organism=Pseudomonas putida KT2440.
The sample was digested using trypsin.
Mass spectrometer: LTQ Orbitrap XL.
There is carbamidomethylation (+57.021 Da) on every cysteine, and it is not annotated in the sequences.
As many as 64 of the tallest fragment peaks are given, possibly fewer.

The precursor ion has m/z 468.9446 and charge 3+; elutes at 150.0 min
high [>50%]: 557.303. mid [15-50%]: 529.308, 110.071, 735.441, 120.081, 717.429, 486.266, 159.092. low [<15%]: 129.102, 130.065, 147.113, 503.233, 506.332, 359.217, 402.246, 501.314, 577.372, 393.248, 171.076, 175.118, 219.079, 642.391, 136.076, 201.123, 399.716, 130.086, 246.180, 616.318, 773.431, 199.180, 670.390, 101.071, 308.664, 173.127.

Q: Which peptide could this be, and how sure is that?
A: RLESALGTALFVK
Certainty: very high, 99%

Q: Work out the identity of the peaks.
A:
120.081 → immonium F
129.102 → y1-H2O
130.086 → y1-NH3
147.113 → y1
246.180 → y2
359.217 → y7-H2O++
393.248 → y3
486.266 → b4
506.332 → y4
529.308 → a5
557.303 → b5
577.372 → y5
642.391 → a6
670.390 → b6
717.429 → y7-H2O
735.441 → y7